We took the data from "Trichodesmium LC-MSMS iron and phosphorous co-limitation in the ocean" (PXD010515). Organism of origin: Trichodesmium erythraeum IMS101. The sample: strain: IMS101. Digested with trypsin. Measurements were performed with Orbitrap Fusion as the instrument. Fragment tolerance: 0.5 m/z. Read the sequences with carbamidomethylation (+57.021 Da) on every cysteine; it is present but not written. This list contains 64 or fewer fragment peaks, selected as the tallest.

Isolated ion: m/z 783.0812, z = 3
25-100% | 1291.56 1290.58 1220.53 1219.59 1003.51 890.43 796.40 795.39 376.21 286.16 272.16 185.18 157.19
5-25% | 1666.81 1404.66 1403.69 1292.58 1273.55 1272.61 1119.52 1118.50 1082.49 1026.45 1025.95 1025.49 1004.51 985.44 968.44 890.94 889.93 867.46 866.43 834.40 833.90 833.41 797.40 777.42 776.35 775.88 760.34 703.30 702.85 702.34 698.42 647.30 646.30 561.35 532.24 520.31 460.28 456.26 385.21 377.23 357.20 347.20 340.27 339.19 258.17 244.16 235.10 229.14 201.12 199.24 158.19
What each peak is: 347.20 [y3] | 460.28 [y4] | 561.35 [y5] | 698.42 [y6] | 795.39 [y7] | 866.43 [y8] | 1003.51 [y9] | 1118.50 [y10] | 1219.59 [y11] | 1290.58 [y12] | 1403.69 [y13] | 702.85 [y13²⁺] | 775.88 [y14²⁺] | 833.90 [y15²⁺] | 890.43 [y16²⁺] | 968.44 [y18²⁺] | 1025.95 [y19²⁺] | 1082.49 [y20²⁺] | 185.18 [b2] | 258.17 [y2-H2O] | 985.44 [y9-H2O] | 1272.61 [y12-H2O] | 1273.55 [y12-NH3] | 157.19 [a2] | 385.21 [a4] | 796.40 [y7 isotope] | 1004.51 [y9 isotope] | 1119.52 [y10 isotope] | 1220.53 [y11 isotope] | 1291.56 [y12 isotope]
Sequences that fit:
  ALLDGVIDFIATDHAPHTLAEK (very high)
Mods: none
Molecular formula: C106H167N27O33
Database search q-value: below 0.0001
Protein's organism: Trichodesmium erythraeum
Observed mass: 2346.222 Da
Residues the ladder does not order: A1-L2, G5-V6, A20-K22